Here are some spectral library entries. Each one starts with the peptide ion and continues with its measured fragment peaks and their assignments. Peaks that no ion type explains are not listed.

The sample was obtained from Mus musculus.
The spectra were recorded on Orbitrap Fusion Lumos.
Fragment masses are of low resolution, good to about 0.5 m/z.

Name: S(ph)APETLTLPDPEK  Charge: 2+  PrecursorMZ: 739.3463
[
373.17;1.000 (y3)
238.13;0.768 (b3-98)
585.29;0.702 (y5)
586.34;0.302 (y5 13C)
374.19;0.296 (y3 13C)
147.12;0.248 (y1)
799.46;0.245 (y7)
1013.61;0.208 (y9)
130.09;0.179 (y1-17)
1014.64;0.169 (y9 13C)
129.11;0.167 (y1-18)
367.16;0.167 (b4-98)
698.38;0.164 (y6)
912.64;0.154 (y8)
620.51;0.150 (y11(2+))
355.18;0.140 (y3-18)
276.17;0.126 (y2)
239.10;0.120 (b2)
1142.64;0.119 (y10)
468.24;0.113 (b5-98)
141.07;0.100 (b2-98)
]
Estimated probability: 0.98

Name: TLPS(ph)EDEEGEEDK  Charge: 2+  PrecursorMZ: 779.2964
[
187.14;1.000 (a2)
215.16;0.500 (b2)
577.34;0.343 (y5)
1148.52;0.207 (y10-98)
835.39;0.204 (y7)
245.16;0.194 (y2-17)
706.28;0.193 (y6)
262.08;0.191 (y2)
129.19;0.182 (y1-18)
950.42;0.180 (y8)
147.12;0.180 (y1)
197.18;0.168 (b2-18)
391.21;0.153 (y3)
672.36;0.153 (y11(2+))
381.21;0.139 (b4-98)
373.20;0.122 (y3-18)
312.14;0.106 (b3)
1149.57;0.090 (y10-98 13C)
]
Estimated probability: 0.98

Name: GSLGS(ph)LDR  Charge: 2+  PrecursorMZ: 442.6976
[
529.28;1.000 (y5-98)
530.26;0.300 (y5-98 13C)
175.11;0.280 (y1)
642.41;0.186 (y6-98)
472.30;0.100 (y4-98)
403.27;0.077 (y3)
290.15;0.074 (y2)
643.37;0.064 (y6-98 13C)
145.02;0.060 (b2)
272.15;0.060 (y2-18)
230.14;0.056 (a3)
482.27;0.055 (b5)
157.08;0.049 (y1-18)
258.17;0.042 (b3)
]
Estimated probability: 0.99